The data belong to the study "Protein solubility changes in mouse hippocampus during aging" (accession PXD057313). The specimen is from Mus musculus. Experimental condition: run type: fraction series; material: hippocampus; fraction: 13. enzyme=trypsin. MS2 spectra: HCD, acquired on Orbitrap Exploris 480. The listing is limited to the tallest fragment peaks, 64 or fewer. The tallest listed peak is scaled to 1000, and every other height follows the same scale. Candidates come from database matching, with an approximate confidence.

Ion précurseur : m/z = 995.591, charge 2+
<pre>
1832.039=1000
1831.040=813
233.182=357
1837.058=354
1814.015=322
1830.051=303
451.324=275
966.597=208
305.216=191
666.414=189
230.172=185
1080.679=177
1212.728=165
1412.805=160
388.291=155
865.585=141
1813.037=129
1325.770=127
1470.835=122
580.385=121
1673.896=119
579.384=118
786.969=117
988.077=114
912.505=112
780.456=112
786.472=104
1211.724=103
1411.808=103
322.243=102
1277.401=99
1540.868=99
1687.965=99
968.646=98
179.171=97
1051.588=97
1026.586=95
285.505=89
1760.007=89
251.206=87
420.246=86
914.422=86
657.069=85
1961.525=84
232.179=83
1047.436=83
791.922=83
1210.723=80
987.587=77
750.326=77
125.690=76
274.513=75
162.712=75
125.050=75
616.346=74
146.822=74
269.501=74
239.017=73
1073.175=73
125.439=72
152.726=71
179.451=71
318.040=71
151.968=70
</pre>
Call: [+304.2071]-DK[+304.2071]NLMNSGAK[+304.2071]
Probability: 0.90
PTMs: a TMTpro tag on the N-terminus, a TMTpro tag on K2 and a TMTpro tag on K10 | Chemical formula: C67[13C]21H151N17[15N]6O25S | Calculated monoisotopic mass: 1989.1499 Da | Share of listed intensity explained: 17% | Bonds covered: 6 of 9 | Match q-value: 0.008 | Protein's organism: Mus musculus | Measured neutral mass: 1989.167 Da | Order not fixed by the main ion series: K2-N3, L4-M5, G8-A9
Annotation: 305.216 [tag ion] | 420.246 [b1] | 451.324 [y1] | 579.384 [y3] | 666.414 [y4] | 780.456 [y5] | 966.597 [b3] | 1210.723 [b5] | 1211.724 [b5 iso1] | 1411.808 [b7] | 1412.805 [b7 iso1]